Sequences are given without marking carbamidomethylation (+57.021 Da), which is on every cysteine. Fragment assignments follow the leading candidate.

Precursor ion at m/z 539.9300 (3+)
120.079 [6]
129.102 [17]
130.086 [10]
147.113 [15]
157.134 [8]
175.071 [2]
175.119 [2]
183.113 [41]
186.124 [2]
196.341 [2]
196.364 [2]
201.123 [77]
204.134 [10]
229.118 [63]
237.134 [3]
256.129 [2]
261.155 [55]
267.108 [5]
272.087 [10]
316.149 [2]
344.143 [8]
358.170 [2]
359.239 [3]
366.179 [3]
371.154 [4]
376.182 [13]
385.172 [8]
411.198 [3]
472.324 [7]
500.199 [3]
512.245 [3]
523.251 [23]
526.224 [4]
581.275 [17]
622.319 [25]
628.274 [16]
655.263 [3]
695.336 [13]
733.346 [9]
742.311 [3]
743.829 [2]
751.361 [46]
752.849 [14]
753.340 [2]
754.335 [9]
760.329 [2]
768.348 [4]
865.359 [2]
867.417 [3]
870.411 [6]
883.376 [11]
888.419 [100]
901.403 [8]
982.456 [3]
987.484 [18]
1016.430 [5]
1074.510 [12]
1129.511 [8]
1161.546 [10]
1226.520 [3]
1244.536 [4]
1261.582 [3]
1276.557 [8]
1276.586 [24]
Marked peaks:
y1+ +K: 147.113
y2+ +G: 204.134
y3+ +G: 261.155
y4+ +D: 376.182
y5+ +F: 523.251
y6+ +V: 622.319
y7+ +E: 751.361
y8+ +H: 888.419
y9+ +V: 987.484
y10+ +S: 1074.510
y11+ +S: 1161.546
y11++: 581.275
y12+ +D: 1276.586
y13++ +L: 695.336
y14++ +D: 752.849
b2+ +LD: 229.118
b8+: 867.417
y1-H2O+: 129.102
y1-NH3+: 130.086
y2-H2O+: 186.124
y4-H2O+: 358.170
y7-H2O+: 733.346
y8-H2O+: 870.411
a2+: 201.123
internal-SS: 175.071
internal-VH: 237.134
internal-HE: 267.108
internal-LDS: 316.149
internal-DLD: 344.143
internal-VHE: 366.179
internal-SSVH: 411.198
Imm-F: 120.079
Sequence: LDLDSSVHEVFDGGK
P(correct): 0.99
Formula: C70H108N18O26; Calculated mass: 1616.7682 Da; Explained intensity: 76%; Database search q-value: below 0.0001; From protein: Fatty acid synthase subunit beta (SMACR_00840, A0A8S8ZKQ6); Neutral mass: 1616.768 Da; Stretches of unproven order: none

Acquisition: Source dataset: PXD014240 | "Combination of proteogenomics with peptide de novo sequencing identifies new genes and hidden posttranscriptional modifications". The analysed material came from Sordaria macrospora. Sample details: strain: R19027 (wild type); genotype: wild type; genome: PRJNA391581; material: mycelium; time: 7 days; medium: BMM liquid medium; method: trypsin digestion, pH 8. Protein digestion was performed with trypsin.